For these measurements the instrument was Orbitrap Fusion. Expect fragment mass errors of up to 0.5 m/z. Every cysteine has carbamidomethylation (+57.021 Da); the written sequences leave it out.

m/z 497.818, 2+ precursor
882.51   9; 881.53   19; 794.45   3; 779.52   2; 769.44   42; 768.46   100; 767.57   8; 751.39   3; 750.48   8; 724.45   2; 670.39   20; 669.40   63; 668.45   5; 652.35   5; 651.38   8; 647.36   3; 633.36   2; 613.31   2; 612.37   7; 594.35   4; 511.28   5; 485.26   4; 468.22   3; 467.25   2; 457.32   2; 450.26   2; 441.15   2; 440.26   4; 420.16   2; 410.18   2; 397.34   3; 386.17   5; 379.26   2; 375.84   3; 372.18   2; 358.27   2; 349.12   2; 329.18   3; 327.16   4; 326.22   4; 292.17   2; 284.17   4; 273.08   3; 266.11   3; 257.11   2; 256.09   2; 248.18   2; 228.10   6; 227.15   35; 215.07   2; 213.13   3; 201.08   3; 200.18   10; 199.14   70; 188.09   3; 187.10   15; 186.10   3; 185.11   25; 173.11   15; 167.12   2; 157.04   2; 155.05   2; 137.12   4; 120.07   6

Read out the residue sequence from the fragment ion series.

In neutral form, the 2+ precursor at m/z 497.818 has a mass of 993.621 Da.

Starting from water plus a proton (19.018), the y series reads from the C-terminus:
y ion 185.11: +166.09 = a gap of unknown composition
y ion 284.17: +99.06 = V
y ion 397.34: +113.17 = L/I
y ion 511.28: +113.94 = N
y ion 612.37: +101.09 = T
y ion 669.40: +57.03 = G
y ion 768.46: +99.06 = V
y ion 881.53: +113.07 = L/I
Mass difference, last y ion to MH+: 113.10 = L/I

b ladder, read from the N-terminal end, beginning with a proton (1.007):
b2 227.15: +226.14 = maybe E + P, or L/I + L/I; order not shown
b3 326.22: +99.07 = V

So far the sequence reads LLVGTNLV(166.09 Da), with masses in place of the unread parts. I and L are not distinguished.

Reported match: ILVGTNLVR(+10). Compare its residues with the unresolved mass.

166.09 = R(+10) (calculated 166.109)
The whole peptide comes to 993.621 Da, against 993.621 measured.

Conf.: secure, 99%
Peak annotations:
- 167.12: y1-H2O+
- 185.11: y1+
- 199.14: a2+
- 227.15: b2+
- 284.17: y2+
- 326.22: b3+
- 379.26: y3-H2O+
- 397.34: y3+
- 511.28: y4+
- 594.35: y5-H2O+
- 612.37: y5+
- 613.31: y5+ M+1
- 651.38: y6-H2O+
- 669.40: y6+
- 670.39: y6+ M+1
- 750.48: y7-H2O+
- 768.46: y7+
- 769.44: y7+ M+1
- 881.53: y8+
- 882.51: y8+ M+1